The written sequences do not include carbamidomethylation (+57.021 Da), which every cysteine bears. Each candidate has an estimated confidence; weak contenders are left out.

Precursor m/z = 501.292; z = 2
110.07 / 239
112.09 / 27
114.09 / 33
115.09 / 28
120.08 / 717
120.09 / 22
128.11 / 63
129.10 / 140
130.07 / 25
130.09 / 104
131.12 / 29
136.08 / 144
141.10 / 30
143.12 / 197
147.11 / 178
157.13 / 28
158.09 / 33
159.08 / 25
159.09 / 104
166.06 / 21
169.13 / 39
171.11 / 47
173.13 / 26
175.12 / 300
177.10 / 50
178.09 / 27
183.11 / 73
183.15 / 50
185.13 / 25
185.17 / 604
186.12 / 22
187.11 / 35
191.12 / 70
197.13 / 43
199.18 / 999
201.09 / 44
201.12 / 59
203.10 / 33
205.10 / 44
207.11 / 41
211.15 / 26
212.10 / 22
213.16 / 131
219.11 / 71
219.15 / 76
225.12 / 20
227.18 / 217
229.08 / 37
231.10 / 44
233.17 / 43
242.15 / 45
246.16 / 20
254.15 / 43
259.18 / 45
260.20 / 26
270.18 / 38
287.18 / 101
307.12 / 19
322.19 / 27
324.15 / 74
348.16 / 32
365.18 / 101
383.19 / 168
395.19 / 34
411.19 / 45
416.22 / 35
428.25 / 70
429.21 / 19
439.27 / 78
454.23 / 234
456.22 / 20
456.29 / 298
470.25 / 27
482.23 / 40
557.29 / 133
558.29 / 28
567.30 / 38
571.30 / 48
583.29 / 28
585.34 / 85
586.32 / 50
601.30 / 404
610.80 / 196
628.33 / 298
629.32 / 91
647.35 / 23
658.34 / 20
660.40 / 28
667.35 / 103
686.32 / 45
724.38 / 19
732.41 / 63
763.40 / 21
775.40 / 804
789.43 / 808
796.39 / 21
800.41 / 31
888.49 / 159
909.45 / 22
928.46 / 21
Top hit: LVGFEPLAR
Confidence: 0.99
Formula: C47H76N12O12 | Calculated monoisotopic mass: 1000.5706 Da | Intensity explained: 31% | Bond coverage: 7 of 8 | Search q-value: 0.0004 | Residues whose order the peaks leave open: P6-L7
Ions assigned: {"175.12": "y1", "246.16": "y2", "456.29": "y4", "585.34": "y5", "732.41": "y6", "789.43": "y7", "888.49": "y8", "213.16": "b2", "270.18": "b3", "158.09": "y1-NH3", "439.27": "y4-NH3", "185.17": "a2", "112.09": "Imm-R-NH3", "120.08": "Imm-F"}

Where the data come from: The origin of the sample is Bombyx mori. The sample: material: whole animal; time: egg, freshly laid (white); stage: egg. Proteolytic enzyme: trypsin. Data were collected with HCD fragmentation on Orbitrap Exploris 480.